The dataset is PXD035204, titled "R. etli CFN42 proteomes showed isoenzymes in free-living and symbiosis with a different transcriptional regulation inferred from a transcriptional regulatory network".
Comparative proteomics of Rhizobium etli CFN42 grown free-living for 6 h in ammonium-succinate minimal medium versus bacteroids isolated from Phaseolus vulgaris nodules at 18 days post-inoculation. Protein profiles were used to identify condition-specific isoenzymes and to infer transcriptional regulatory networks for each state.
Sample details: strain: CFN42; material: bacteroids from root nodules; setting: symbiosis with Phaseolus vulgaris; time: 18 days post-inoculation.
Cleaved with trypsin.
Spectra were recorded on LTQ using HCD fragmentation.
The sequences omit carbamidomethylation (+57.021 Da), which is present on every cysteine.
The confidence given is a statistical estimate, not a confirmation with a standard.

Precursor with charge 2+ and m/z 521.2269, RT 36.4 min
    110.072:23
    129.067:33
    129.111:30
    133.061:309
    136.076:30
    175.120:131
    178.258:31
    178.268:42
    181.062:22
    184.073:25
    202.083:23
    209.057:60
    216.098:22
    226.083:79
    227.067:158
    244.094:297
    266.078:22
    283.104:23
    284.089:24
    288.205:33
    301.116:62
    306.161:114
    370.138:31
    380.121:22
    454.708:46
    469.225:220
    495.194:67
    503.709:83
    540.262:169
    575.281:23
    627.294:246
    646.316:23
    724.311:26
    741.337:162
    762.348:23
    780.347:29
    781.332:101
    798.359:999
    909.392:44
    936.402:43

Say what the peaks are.
mz,ion
175.120,y1 +R
306.161,y2 +M
469.225,y3 +Y
540.262,y4 +A
627.294,y5 +S
741.337,y6 +N
798.359,y7 +G
244.094,b2 +DQ
301.116,b3 +G
724.311,y6-NH3
780.347,y7-H2O
781.332,y7-NH3
909.392,y8-NH3
454.708,y8-H2O++
226.083,b2-H2O
227.067,b2-NH3
283.104,b3-H2O
284.089,b3-NH3
216.098,a2
184.073,int(NS-H2O)
202.083,int(NS)
136.076,immonium Y

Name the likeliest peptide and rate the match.
1) DQGNSAYMR: 99%